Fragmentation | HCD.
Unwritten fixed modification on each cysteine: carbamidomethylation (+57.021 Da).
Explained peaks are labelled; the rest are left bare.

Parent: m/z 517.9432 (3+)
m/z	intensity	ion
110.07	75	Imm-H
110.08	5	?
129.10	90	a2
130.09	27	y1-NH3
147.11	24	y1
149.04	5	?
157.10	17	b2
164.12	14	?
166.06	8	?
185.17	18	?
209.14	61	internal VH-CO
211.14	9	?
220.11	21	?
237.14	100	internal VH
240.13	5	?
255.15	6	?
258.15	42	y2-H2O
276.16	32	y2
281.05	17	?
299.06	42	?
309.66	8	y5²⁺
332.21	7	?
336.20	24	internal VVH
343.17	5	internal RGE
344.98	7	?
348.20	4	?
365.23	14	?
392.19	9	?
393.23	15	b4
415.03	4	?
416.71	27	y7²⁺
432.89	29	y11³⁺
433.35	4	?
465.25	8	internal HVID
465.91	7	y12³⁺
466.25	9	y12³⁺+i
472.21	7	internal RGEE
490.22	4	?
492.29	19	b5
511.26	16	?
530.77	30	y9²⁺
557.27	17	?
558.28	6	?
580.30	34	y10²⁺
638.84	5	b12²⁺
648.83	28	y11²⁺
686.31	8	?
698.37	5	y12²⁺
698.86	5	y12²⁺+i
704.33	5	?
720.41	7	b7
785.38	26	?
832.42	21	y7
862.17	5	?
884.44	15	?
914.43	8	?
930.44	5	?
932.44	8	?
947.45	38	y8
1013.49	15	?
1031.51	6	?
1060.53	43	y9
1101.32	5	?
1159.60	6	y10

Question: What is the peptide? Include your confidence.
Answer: GVVHVIDVDRGEEK (near certain, 99%)